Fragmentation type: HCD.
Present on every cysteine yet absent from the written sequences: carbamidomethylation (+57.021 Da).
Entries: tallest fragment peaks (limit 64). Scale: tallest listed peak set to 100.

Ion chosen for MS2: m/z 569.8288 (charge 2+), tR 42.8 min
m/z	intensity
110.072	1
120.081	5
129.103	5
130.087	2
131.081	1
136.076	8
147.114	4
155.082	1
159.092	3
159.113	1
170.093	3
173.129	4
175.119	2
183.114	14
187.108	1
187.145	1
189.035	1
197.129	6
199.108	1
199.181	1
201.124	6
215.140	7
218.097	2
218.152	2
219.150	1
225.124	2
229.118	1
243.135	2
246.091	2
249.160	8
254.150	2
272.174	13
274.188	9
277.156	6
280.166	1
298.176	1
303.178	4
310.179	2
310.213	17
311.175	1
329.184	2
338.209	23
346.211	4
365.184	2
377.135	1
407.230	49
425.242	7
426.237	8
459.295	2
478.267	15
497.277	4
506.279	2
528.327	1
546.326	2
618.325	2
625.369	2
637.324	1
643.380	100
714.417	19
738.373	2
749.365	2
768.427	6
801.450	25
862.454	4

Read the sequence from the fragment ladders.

Precursor neutral mass is 1137.643 Da (m/z 569.8288, charge state 2+).

We read the y series from the C-terminus, starting from water plus a proton (19.018):
y1 147.114: +128.096 = K
y2 218.152: +71.038 = A
y3 346.211: +128.059 = Q
y4 459.295: +113.084 = L/I
y5 546.326: +87.031 = S
y6 643.380: +97.054 = P
y7 714.417: +71.037 = A
y8 801.450: +87.033 = S
Taking the last y ion from MH+ leaves 337.20 = residues not identified by this step

b fragments, read from the N-terminus, starting with one proton (1.007):
b(n) 225.124: +224.117 = residues not identified by this step
b(n) 338.209: +113.085 = L/I
b(n) 425.242: +87.033 = S

These singly charged ions give only part of the sequence: [224.117]LSAPSLQAK. L = Leu or Ile.

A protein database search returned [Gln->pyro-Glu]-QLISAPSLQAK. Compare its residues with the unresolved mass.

[Gln->pyro-Glu]-QL weighs 224.116, for the gap of 224.117.
Total: 1137.639 Da calculated, 1137.643 Da from the precursor.

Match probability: 0.99
Annotated peaks: 129.103 -> y1-H2O, 130.087 -> y1-NH3, 147.114 -> y1, 197.129 -> a2, 201.124 -> y2-NH3, 218.152 -> y2, 225.124 -> b2, 280.166 -> int(PSL-H2O), 298.176 -> int(PSL), 310.213 -> a3, 329.184 -> y3-NH3, 338.209 -> b3, 346.211 -> y3, 407.230 -> b4-H2O, 425.242 -> b4, 426.237 -> int(PSLQ), 459.295 -> y4, 478.267 -> b5-H2O, 497.277 -> int(PSLQA), 546.326 -> y5, 625.369 -> y6-H2O, 643.380 -> y6, 714.417 -> y7, 801.450 -> y8